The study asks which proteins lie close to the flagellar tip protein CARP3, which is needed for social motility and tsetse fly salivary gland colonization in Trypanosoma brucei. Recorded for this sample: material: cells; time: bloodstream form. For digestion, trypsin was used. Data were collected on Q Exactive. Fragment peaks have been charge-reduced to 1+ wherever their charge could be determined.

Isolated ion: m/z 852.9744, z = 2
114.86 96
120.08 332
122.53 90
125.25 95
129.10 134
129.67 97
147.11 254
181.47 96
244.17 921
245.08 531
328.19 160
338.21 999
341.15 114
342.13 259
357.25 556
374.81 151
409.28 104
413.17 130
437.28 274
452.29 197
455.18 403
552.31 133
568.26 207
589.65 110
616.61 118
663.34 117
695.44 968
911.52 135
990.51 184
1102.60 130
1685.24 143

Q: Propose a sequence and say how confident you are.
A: (-17.03)-QLLVDELTDPQILPK
Match confidence: almost certain, 99%

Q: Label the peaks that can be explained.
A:
129.10 → y1-H2O
147.11 → y1
244.17 → y2
245.08 → internal-DE
328.19 → internal-LVD
338.21 → b3
341.15 → internal-DPQ
357.25 → y3
437.28 → b4
452.29 → internal-PQIL
552.31 → b5
663.34 → b6-H2O
695.44 → y6
911.52 → y8

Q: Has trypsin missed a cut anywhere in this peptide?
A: Missed cleavages: none.

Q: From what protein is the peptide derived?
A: Pumillo RNA binding protein PUF1 (Tb10.70.2800, Q4FKQ5), residues 375 to 389.